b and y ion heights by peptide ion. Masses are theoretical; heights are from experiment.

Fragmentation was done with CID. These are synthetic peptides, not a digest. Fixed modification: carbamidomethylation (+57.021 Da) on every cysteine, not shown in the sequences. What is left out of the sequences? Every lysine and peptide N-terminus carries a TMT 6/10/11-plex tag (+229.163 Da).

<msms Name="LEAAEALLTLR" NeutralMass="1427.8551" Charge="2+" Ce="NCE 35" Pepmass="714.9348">
<x>288.203 308.213 343.254 343.732 389.251 408.253 443.771 472.297 502.335 543.334 543.811 614.371 615.419 686.456 743.414 814.451 815.499 886.536 927.535 957.573 1040.619 1086.615 1141.667 1254.751</x>
<ab>4 1 32 1 4 2 2 59 8 29 2 37 7 80 78 94 26 50 91 100 46 90 17 13</ab>
<assignment>"y2" "y5 2+" "b1" "y6 2+" "y3" "y7 2+" "y8 2+" "b2" "y4" "b3" "y10 2+" "b4" "y5" "y6" "b5" "b6" "y7" "y8" "b7" "y9" "b8" "y10" "b9" "b10"</assignment>
</msms>

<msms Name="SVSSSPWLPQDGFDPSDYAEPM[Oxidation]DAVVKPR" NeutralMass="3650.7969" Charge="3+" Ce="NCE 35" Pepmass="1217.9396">
<x>416.271 449.805 503.303 590.335 629.430 677.367 693.884 728.498 729.403 810.935 827.566 898.604 911.964 960.499 1013.630 1018.004 1073.583 1120.049 1170.636 1177.562 1257.719 1290.118 1298.694 1346.660 1386.761 1413.721 1457.798 1470.743 1488.226 1531.742 1617.811 1618.774 1620.862 1690.823 1732.838 1919.973</x>
<ab>2 17 1 2 20 12 2 6 2 21 3 12 1 100 2 2 52 23 2 3 25 24 1 3 5 31 2 1 5 2 4 4 3 7 43 6</ab>
<assignment>"b2" "y6 2+" "b3" "b4" "y3" "b5" "y10 2+" "y4" "y11 2+" "y12 2+" "y5" "y6" "y14 2+" "b7" "y7" "y16 2+" "b8" "y18 2+" "b9" "y19 2+" "y9" "y21 2+" "b10" "y22 2+" "y10" "b11" "y11" "b12" "y24 2+" "y25 2+" "b13" "y27 2+" "y12" "b27 2+" "b14" "y15"</assignment>
</msms>

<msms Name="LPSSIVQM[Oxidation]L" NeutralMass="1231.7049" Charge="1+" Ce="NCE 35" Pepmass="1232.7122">
<x>407.196 506.264 527.339 614.371 706.380 727.455 826.524 890.465 954.582 1101.618</x>
<ab>2 2 4 16 1 42 100 73 64 39</ab>
<assignment>"y3" "y4" "b3" "b4" "y6" "b5" "b6" "y8" "b7" "b8"</assignment>
</msms>

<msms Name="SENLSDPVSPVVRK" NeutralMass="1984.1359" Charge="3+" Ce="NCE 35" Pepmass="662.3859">
<x>414.287 446.245 457.803 555.863 560.288 875.431 914.598</x>
<ab>1 1 1 100 1 34 6</ab>
<assignment>"y5 2+" "b2" "y6 2+" "y8 2+" "b3" "b6" "y6"</assignment>
</msms>

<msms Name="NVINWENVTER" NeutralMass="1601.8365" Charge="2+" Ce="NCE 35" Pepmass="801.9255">
<x>304.162 344.213 405.209 443.282 504.278 556.366 618.321 630.323 670.409 747.363 856.488 933.442 985.530 1047.485 1099.573 1160.569 1198.642 1259.638 1299.689 1428.732</x>
<ab>3 75 9 81 8 68 86 1 72 28 43 45 87 96 38 100 37 41 10 35</ab>
<assignment>"y2" "b1" "y3" "b2" "y4" "b3" "y5" "y10 2+" "b4" "y6" "b5" "y7" "b6" "y8" "b7" "y9" "b8" "y10" "b9" "b10"</assignment>
</msms>

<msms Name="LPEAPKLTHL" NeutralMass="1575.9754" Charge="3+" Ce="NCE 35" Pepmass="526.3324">
<x>269.161 343.254 370.208 469.305 483.293 504.824 547.852 569.350 604.394 617.871 640.387 654.918 723.448</x>
<ab>14 8 6 14 40 16 26 14 23 5 11 100 3</ab>
<assignment>"y2" "b1" "y3" "y6 2+" "y4" "y7 2+" "b6 2+" "b3" "b7 2+" "y9 2+" "b4" "b8 2+" "b9 2+"</assignment>
</msms>

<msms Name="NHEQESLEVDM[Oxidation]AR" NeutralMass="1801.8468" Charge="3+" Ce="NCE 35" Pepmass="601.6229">
<x>241.140 246.156 305.661 344.213 368.668 369.690 393.191 434.212 468.726 477.728 481.272 508.218 533.248 534.270 607.287 610.315 648.325 661.798 705.839 736.329 738.373 779.356 814.875 849.413 867.416 936.445 954.448 1065.488 1067.532 1193.547</x>
<ab>4 2 13 6 2 61 13 100 82 76 35 37 1 22 42 28 26 2 9 95 18 8 6 28 9 32 4 13 4 2</ab>
<assignment>"b2 2+" "y2" "b3 2+" "b1" "y6 2+" "b4 2+" "y3" "b5 2+" "y8 2+" "b6 2+" "b2" "y4" "y9 2+" "b7 2+" "y5" "b3" "b9 2+" "y11 2+" "b10 2+" "y6" "b4" "b11 2+" "b12 2+" "y7" "b5" "y8" "b6" "y9" "b7" "y10"</assignment>
</msms>

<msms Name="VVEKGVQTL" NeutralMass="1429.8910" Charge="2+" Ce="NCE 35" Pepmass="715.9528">
<x>329.239 361.208 428.307 457.807 486.318 535.852 557.350 599.882 650.405 874.556 914.608 971.629 1003.599 1070.697 1102.667 1198.756</x>
<ab>27 1 15 15 17 76 26 100 93 27 8 6 19 16 41 2</ab>
<assignment>"b1" "y3" "b2" "b4 2+" "b5 2+" "b6 2+" "b3" "b7 2+" "b8 2+" "y6" "b4" "b5" "y7" "b6" "y8" "b7"</assignment>
</msms>

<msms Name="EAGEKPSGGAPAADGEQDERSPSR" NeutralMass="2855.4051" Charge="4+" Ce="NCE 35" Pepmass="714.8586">
<x>301.672 359.213 366.193 430.250 446.236 473.215 487.271 535.816 579.332 580.768 607.843 616.314 636.353 638.282 671.872 673.800 709.319 731.379 747.707 755.917 757.845 791.435 793.364 804.399 821.874 848.949 850.385 877.460 894.772 941.981 942.428 973.572 974.465 1063.524 1128.045 1160.529 1271.700 1342.737</x>
<ab>9 6 35 2 6 4 33 2 4 100 5 9 5 4 19 6 1 2 19 9 5 10 1 6 2 77 33 8 2 6 29 2 2 31 7 1 1 1</ab>
<assignment>"y5 2+" "b1" "y6 2+" "b2" "y4" "y13 3+" "b3" "b6 2+" "b7 2+" "y10 2+" "b8 2+" "b4" "b9 2+" "y11 2+" "b10 2+" "y12 2+" "y13 2+" "y6" "y20 3+" "b12 2+" "y14 2+" "b13 2+" "y15 2+" "b20 3+" "y16 2+" "b14 2+" "y17 2+" "b15 2+" "b23 3+" "b16 2+" "y19 2+" "b5" "y8" "b18 2+" "b19 2+" "y10" "b9" "b10"</assignment>
</msms>

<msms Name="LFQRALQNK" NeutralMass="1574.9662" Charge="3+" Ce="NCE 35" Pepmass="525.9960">
<x>188.642 343.254 366.234 376.276 387.745 423.263 479.805 490.323 543.835 600.856 617.367 618.381 731.461 774.482 802.498 845.519 958.604 1086.658</x>
<ab>6 23 3 42 36 9 18 98 23 28 100 77 25 2 27 1 3 4</ab>
<assignment>"y1 2+" "b1" "y4 2+" "y1" "b4 2+" "b5 2+" "b6 2+" "b2" "b7 2+" "b8 2+" "y8 2+" "b3" "y4" "b4" "y5" "b5" "b6" "y7"</assignment>
</msms>

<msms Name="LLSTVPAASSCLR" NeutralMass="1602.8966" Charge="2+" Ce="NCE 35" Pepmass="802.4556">
<x>343.254 431.216 448.234 456.338 535.266 543.370 574.790 622.298 644.418 693.335 743.486 764.372 861.425 911.576 960.493 982.613 1061.541 1069.646 1148.573 1156.677 1261.657 1316.708 1429.792</x>
<ab>24 2 1 24 2 15 1 4 28 3 55 3 100 4 16 5 18 3 42 2 35 2 4</ab>
<assignment>"b1" "y8 2+" "y3" "b2" "y4" "b3" "y11 2+" "y5" "b4" "y6" "b5" "y7" "y8" "b7" "y9" "b8" "y10" "b9" "y11" "b10" "y12" "b11" "b12"</assignment>
</msms>

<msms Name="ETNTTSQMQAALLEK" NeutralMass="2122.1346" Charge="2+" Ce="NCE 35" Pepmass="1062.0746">
<x>359.213 376.276 460.260 505.318 574.303 618.402 630.863 674.379 675.351 731.486 775.427 776.399 802.524 863.431 873.561 991.489 1001.619 1122.530 1132.660 1250.588 1260.718 1321.625 1347.750 1392.663 1448.798 1505.747 1549.846 1618.831 1663.889 1747.873 1764.936</x>
<ab>25 81 19 70 35 92 4 3 40 99 3 49 100 34 98 91 60 66 75 87 41 82 70 80 48 69 23 46 17 53 34</ab>
<assignment>"b1" "y1" "b2" "y2" "b3" "y3" "y9 2+" "y10 2+" "b4" "y4" "y12 2+" "b5" "y5" "b6" "y6" "b7" "y7" "b8" "y8" "b9" "y9" "b10" "y10" "b11" "y11" "b12" "y12" "b13" "y13" "b14" "y14"</assignment>
</msms>

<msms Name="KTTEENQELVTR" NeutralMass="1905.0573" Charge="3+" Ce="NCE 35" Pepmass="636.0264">
<x>276.167 294.218 344.742 373.214 375.235 395.265 430.235 459.787 488.319 524.308 559.278 581.329 587.428 609.802 617.362 645.359 688.476 709.880 745.420 766.422 789.523 815.956 859.463 866.480 918.566 988.506 1047.609 1117.548 1161.652 1218.596 1319.644</x>
<ab>3 4 5 5 5 12 2 38 40 37 2 23 4 4 14 33 2 100 9 59 1 35 26 23 2 19 2 10 2 4 8</ab>
<assignment>"y2" "b1 2+" "b2 2+" "y6 2+" "y3" "b3 2+" "y7 2+" "b4 2+" "y4" "b5 2+" "y9 2+" "b6 2+" "b1" "y10 2+" "y5" "b7 2+" "b2" "b8 2+" "y6" "b9 2+" "b3" "b10 2+" "y7" "b11 2+" "b4" "y8" "b5" "y9" "b6" "y10" "y11"</assignment>
</msms>